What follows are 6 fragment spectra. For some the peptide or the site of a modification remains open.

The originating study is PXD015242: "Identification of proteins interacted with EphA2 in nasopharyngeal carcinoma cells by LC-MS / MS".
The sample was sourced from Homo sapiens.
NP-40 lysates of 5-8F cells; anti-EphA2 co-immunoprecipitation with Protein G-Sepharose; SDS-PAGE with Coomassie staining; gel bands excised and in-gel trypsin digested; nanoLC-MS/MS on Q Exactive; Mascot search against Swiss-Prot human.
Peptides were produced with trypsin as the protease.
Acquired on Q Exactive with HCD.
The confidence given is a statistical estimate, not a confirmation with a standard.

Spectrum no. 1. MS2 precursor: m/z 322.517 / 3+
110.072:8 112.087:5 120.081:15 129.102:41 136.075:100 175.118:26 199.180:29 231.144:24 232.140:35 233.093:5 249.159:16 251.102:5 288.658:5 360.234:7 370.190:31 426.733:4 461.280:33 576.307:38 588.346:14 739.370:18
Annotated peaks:
| m/z | ion |
|---|---|
| 175.12 | y_1 |
| 232.14 | y_2 |
| 360.23 | y_3 |
| 461.28 | y_4 |
| 231.14 | y_4(2+) |
| 576.31 | y_5 |
| 288.66 | y_5(2+) |
| 739.37 | y_6 |
| 370.19 | y_6(2+) |
| 426.73 | y_7(2+) |
| 199.18 | a_2 |
| 112.09 | Imm-R-17 |
| 136.08 | Imm-Y |
Sequences that fit:
* LIYDTKGR	near certain
PTMs: none | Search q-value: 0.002 | From protein: Small ribosomal subunit protein eS4, X isoform (RPS4X, P62701)

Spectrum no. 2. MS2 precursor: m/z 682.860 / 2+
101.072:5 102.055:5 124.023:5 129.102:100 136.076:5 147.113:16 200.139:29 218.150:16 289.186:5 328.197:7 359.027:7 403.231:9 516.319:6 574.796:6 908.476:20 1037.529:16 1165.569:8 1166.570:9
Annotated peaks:
| m/z | ion |
|---|---|
| 147.11 | y_1 |
| 1037.53 | y_9 |
| 1165.57 | y_10 |
| 200.14 | b_2 |
| 328.20 | b_3 |
| 129.10 | y_1-18 |
| 101.07 | Imm-Q |
| 136.08 | Imm-Y |
| 1166.57 | y_10 isotope |
Sequences that fit:
* KAQDVVSNVNYK	very likely
PTMs: none | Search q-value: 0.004 | From protein: Nebulin (NEB, P20929)

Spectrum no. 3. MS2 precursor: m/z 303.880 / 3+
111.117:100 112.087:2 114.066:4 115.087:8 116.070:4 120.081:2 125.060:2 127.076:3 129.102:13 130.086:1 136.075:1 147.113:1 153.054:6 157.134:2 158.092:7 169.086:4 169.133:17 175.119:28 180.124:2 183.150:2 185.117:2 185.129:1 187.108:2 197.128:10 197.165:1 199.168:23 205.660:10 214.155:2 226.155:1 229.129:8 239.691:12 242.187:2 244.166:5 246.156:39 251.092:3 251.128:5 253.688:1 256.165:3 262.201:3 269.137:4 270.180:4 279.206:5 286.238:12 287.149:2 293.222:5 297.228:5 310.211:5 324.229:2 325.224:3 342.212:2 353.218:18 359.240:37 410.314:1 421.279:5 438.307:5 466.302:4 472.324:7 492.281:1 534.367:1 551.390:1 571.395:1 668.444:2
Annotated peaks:
| m/z | ion |
|---|---|
| 175.12 | y_1 |
| 359.24 | y_3 |
| 180.12 | y_3(2+) |
| 668.44 | y_6 |
| 242.19 | b_2 |
| 551.39 | b_5 |
| 158.09 | y_1-17 |
| 342.21 | y_3-17 |
| 169.13 | b_3-18(2+) |
| 534.37 | b_5-17 |
| 310.21 | LPV internal |
| 324.23 | LLP internal |
| 112.09 | Imm-R-17 |
Sequences that fit:
* KLLPVALR	long shot
* PILLLLAR via the M+1 peak	long shot

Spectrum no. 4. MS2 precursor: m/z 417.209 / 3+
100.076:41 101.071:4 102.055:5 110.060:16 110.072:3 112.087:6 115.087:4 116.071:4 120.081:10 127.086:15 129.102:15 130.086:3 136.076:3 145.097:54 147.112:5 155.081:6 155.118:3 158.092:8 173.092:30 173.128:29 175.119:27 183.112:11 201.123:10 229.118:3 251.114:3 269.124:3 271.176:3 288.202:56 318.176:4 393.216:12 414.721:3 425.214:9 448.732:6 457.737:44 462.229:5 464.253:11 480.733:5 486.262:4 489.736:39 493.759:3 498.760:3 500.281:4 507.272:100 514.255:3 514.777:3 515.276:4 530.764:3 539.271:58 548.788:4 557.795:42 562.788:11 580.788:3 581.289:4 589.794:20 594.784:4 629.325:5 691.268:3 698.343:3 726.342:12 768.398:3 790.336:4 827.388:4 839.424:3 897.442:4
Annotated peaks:
| m/z | ion |
|---|---|
| 175.12 | y_1 |
| 288.20 | y_2 |
| 425.21 | y_6(2+) |
| 489.74 | y_7(2+) |
| 539.27 | y_8(2+) |
| 589.79 | y_9(2+) |
| 173.09 | b_2 |
| 158.09 | y_1-17 |
| 271.18 | y_2-17 |
| 500.28 | y_4-64 |
| 629.33 | y_5-64 |
| 393.22 | y_6-64(2+) |
| 457.74 | y_7-64(2+) |
| 480.73 | y_7-18(2+) |
| 507.27 | y_8-64(2+) |
| 557.80 | y_9-64(2+) |
| 580.79 | y_9-18(2+) |
| 155.08 | b_2-18 |
| 145.10 | a_2 |
| 102.06 | Imm-E |
| 112.09 | Imm-R-17 |
| 581.29 | y_9-18(2+) isotope |
Sequences that fit:
* ATVEREM(ox)ELR	near certain
PTMs: oxidation on M7 | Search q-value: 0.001

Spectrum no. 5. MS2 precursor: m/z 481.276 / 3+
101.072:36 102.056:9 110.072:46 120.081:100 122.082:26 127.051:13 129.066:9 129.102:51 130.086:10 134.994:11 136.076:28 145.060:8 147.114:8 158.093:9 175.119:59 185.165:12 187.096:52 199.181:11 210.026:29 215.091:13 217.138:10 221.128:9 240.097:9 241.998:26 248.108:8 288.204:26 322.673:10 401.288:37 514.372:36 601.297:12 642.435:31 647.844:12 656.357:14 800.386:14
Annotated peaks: -
Sequences that fit: no peptide assigned

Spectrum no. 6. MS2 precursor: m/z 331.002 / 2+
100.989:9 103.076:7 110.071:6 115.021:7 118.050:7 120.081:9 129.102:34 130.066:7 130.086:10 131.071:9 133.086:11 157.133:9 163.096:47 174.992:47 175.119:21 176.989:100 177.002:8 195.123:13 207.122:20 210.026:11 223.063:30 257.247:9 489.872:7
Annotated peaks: -
Sequences that fit: unknown